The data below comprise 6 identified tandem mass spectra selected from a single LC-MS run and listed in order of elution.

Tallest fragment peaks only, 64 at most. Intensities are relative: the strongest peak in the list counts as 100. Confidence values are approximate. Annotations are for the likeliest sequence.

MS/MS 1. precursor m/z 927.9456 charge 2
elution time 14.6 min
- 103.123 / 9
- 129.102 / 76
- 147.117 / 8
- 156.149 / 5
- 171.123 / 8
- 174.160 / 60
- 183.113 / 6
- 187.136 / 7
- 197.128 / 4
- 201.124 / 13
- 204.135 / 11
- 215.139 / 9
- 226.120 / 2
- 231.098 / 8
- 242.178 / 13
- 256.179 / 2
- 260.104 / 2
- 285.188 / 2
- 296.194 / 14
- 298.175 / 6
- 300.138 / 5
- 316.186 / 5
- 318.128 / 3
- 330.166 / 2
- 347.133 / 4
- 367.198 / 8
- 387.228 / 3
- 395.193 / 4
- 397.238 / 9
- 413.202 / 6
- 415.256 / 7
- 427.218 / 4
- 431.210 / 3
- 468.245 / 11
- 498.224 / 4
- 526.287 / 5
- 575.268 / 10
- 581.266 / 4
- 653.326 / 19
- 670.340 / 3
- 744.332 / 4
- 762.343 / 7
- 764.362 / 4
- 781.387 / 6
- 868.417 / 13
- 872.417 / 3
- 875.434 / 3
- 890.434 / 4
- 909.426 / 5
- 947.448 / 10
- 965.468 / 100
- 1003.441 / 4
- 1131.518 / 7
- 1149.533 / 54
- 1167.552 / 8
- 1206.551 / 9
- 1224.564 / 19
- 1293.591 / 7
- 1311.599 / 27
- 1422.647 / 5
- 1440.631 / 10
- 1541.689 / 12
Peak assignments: 129.102 y1-18; 183.113 b2-18; 197.128 internal TI-18; 201.124 b2; 204.135 y2; 215.139 internal TI; 231.098 internal TE; 260.104 internal GW[+15.9949]; 296.194 b3-18; 298.175 internal TIT-18; 316.186 internal TIT; 318.128 internal TES; 347.133 internal SGW[+15.9949]; 367.198 y3; 415.256 b4; 468.245 y4; 526.287 b5-18; 575.268 y10-18^2; 653.326 y6; 670.340 b7-18; 762.343 y14-18^2; 764.362 y7-17; 781.387 y7; 868.417 y8; 872.417 b8-18; 890.434 b8; 965.468 y9; 1149.533 y10-18; 1167.552 y10; 1206.551 y11-18; 1224.564 y11; 1293.591 y12-18; 1311.599 y12; 1440.631 y13; 1541.689 y14
Candidate peptides:
  VTITESGW[+15.9949]PSQGQTYGK - probable
Elemental formula: C81H123N21O29; Matched intensity: 72%; Residues whose order the peaks leave open: V1-T2, G12-Q13, G16-K17

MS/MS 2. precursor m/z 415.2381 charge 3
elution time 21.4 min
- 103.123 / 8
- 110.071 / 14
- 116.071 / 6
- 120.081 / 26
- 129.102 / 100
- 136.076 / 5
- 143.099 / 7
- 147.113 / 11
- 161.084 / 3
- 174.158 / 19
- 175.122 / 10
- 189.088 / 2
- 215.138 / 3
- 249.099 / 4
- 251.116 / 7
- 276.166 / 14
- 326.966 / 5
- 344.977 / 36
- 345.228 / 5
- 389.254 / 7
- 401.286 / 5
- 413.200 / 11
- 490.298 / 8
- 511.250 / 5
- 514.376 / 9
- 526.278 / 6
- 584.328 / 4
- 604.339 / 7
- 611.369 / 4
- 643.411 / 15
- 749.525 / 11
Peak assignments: 110.071 immonium H; 120.081 immonium F; 175.122 y1; 276.166 y2; 389.254 y3; 413.200 b3; 490.298 y4; 526.278 b4; 604.339 y5
Candidate peptides:
  FQHLLNTITR picked at isotope +1 - confident
Elemental formula: C56H91N17O15; Matched intensity: 27%; Residues whose order the peaks leave open: F1-H3

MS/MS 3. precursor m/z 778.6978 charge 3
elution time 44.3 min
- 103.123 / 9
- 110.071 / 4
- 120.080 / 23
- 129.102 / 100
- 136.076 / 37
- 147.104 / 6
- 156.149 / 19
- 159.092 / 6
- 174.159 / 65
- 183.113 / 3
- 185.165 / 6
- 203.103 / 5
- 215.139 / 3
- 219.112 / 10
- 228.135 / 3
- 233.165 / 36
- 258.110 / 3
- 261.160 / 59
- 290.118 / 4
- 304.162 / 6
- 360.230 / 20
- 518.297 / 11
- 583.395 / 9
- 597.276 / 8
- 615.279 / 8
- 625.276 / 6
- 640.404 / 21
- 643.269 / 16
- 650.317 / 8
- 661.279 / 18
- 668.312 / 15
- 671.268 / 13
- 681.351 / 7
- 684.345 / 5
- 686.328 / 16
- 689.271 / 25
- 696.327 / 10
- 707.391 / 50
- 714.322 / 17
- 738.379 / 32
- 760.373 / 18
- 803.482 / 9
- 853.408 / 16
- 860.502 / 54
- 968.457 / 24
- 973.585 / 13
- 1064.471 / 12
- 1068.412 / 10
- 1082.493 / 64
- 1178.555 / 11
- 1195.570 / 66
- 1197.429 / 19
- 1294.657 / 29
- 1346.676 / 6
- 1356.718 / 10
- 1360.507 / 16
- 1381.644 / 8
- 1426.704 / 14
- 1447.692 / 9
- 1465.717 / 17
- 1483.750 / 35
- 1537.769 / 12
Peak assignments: 136.076 immonium Y; 583.395 y5; 803.482 y7; 860.502 y8; 973.585 y9; 1197.429 b9; 1360.507 b10
Candidate peptides:
  MREEDEYDEYIGYGPVLVR picked at isotope +1 - probable
Elemental formula: C103H153N25O35S; Matched intensity: 13%; Residues whose order the peaks leave open: M1-E9, Y13-G14, P15-R19

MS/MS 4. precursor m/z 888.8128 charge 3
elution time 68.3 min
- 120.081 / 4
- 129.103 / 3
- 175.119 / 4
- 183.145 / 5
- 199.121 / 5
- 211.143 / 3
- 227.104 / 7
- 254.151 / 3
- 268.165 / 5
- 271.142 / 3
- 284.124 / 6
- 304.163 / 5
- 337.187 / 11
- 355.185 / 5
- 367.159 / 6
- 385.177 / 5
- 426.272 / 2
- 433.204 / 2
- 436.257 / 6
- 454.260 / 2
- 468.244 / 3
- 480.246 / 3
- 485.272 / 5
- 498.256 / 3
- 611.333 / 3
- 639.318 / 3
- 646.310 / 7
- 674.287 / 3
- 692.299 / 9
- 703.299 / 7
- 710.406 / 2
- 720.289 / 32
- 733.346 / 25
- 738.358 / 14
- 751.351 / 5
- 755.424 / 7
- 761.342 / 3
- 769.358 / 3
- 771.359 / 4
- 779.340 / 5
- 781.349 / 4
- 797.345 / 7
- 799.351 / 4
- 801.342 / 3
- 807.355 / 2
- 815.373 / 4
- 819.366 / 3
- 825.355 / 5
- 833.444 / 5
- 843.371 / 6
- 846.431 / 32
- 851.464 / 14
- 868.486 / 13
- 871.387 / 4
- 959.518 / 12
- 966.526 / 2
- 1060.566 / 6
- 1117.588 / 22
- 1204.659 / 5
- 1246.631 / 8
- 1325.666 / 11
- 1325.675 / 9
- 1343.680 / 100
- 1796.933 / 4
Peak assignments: 175.119 y1; 211.143 internal LP; 227.104 internal PE; 254.151 b3-18; 268.165 internal PLG; 271.142 internal NVG; 284.124 internal PEG; 304.163 y2; 433.204 y3; 468.244 b5-17; 485.272 b5; 498.256 internal PEGTI; 639.318 b7-17; 646.310 y5; 733.346 y6; 846.431 y7; 851.464 b9-17; 868.486 b9; 959.518 y8; 1060.566 y9; 1117.588 y10; 1204.659 b13-18; 1246.631 y11; 1325.666 y12-18; 1343.680 y12; 1796.933 y17
Candidate peptides:
  ASLNVGNVLPLGSVPEGTIISNVEER - confident
Elemental formula: C115H194N32O40; Matched intensity: 59%; Residues whose order the peaks leave open: A1-V5, G6-L9, P10-V14, N22-V23

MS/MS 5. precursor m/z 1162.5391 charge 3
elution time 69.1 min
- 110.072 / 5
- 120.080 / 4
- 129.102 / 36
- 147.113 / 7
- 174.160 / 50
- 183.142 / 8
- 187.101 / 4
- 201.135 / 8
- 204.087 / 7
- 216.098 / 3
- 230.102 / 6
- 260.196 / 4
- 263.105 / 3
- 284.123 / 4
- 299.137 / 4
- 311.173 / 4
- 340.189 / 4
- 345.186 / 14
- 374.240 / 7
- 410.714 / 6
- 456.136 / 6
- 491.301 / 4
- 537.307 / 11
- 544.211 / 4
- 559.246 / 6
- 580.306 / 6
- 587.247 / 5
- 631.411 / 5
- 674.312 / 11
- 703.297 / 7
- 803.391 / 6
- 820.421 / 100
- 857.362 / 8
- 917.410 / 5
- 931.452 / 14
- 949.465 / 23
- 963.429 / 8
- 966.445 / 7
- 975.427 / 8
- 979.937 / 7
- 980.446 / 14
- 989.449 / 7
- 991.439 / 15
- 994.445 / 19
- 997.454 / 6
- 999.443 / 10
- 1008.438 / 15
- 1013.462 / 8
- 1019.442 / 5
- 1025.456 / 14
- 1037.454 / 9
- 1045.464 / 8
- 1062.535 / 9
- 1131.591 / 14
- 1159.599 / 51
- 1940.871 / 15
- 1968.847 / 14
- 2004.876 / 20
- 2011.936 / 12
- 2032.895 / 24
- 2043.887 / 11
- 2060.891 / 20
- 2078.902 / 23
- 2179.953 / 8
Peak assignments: 120.080 immonium F; 129.102 y1-18; 147.113 y1; 260.196 y2; 284.123 internal EPG; 311.173 b3-18; 340.189 internal PIE; 374.240 y3; 410.714 y7^2; 537.307 y4; 580.306 y10^2; 674.312 b6-18; 803.391 y7-17; 820.421 y7; 931.452 y8-18; 949.465 y8; 1019.442 b9-18; 1037.454 b9; 1159.599 y10
Candidate peptides:
  LSQTFDLCETLEDNDIEGLSCPIEPGEYNIK - probable
Elemental formula: C150H233N35O56S2; Matched intensity: 40%; Residues whose order the peaks leave open: L1-E9, T10-C21, P22-I23, P25-E27

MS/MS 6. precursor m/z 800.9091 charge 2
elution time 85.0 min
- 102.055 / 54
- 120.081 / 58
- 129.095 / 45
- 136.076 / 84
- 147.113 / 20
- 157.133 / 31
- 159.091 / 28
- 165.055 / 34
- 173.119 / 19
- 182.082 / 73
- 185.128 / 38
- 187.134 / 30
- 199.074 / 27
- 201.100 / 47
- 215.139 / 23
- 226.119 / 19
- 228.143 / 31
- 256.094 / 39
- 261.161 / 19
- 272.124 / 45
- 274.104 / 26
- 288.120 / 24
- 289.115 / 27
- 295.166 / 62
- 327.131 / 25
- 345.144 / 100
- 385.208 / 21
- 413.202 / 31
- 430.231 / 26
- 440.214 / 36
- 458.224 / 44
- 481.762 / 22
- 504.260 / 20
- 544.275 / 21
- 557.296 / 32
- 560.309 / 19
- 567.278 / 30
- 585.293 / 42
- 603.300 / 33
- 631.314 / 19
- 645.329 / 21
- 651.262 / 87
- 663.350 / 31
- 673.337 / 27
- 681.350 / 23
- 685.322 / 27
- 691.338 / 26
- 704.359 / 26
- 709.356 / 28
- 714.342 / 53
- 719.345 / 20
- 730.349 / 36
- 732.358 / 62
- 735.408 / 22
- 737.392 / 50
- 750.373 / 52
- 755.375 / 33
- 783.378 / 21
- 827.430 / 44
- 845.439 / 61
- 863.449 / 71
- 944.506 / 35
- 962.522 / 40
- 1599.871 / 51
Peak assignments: 102.055 immonium E; 120.081 immonium F; 136.076 immonium Y; 182.082 y1; 256.094 internal GSE-18; 272.124 b3-18; 274.104 internal GSE; 288.120 internal SEA; 295.166 y2; 345.144 internal GSEA; 385.208 b4-18; 585.293 b6-18; 603.300 b6; 732.358 b7-18; 750.373 b7; 845.439 b8-18; 863.449 b8; 944.506 b9-18; 962.522 b9
Candidate peptides:
  TSTIEAFLVGSEALY - probable
Elemental formula: C73H113N15O25; Matched intensity: 41%; Residues whose order the peaks leave open: T1-A6, G10-A13

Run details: Digestion protease: trypsin.